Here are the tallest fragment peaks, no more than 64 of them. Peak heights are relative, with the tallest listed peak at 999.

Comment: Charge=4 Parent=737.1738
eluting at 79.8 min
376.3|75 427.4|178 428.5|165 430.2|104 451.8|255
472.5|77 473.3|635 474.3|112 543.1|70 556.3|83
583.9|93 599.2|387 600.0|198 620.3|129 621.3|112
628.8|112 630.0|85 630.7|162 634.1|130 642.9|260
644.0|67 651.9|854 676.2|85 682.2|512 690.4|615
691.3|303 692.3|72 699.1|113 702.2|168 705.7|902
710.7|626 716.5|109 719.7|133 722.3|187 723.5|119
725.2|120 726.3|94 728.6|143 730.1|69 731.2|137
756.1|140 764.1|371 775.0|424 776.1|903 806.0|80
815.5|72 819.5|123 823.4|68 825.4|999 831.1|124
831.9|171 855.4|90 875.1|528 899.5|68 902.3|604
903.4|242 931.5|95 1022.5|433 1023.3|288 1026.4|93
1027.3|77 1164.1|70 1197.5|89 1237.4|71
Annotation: 376.3 y1 +K[TMT6plex], 473.3 y2 +P, 620.3 y3 +F, 902.3 y6 +PNA, 451.8 y6 2+, 775.0 y9 2+ +EC[Carbamidomethyl]K[TMT6plex], 831.9 y10 2+ +I, 875.1 y11 2+ +S, 583.9 y11 3+, 931.5 y12 2+ +I, 430.2 b2 +[TMT6plex]-IS, 855.4 b6, 1197.5 b10, 599.2 b10 2+, 642.9 b11 2+ +S, 764.1 b13 2+ +IE, 1022.5 b15 2+ +C[Carbamidomethyl]K[TMT6plex], 1164.1 b18 2+ +PNA, 1237.4 b19 2+ +F, 690.4 b12-H2O 2+, 474.3 y2 M+1, 903.4 y6 M+1
Assignment: [TMT6plex]-ISVVQVGGDISIEC[Carbamidomethyl]K[TMT6plex]PNAFPK[TMT6plex] (99%)
Modified residues: a TMT 6/10/11-plex tag on the N-terminus, carbamidomethylation on C14, a TMT 6/10/11-plex tag on K15 and a TMT 6/10/11-plex tag on K21 | Molecular formula: C124[13C]12H224N29[15N]3O37S | Share of listed intensity explained: 39% | Backbone bonds with an ion: 11 of 20 | Protein match: Contactin-6 (Cntn6, Q9JMB8) | Residues: 418-438 | Residues whose order the peaks leave open: I1-S2, V3-V6, G7-D9, C14-K15, P16-A18

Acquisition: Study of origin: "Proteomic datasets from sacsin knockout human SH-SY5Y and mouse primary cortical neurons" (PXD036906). Derived from Mus musculus. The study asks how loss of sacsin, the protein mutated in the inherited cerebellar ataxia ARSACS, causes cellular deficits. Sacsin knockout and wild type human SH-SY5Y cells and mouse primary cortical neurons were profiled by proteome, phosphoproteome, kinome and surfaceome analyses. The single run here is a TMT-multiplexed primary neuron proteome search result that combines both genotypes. Proteins were digested with trypsin. Fragmentation method: CID. Fragments were measured at unit resolution, so match them within 0.5 m/z.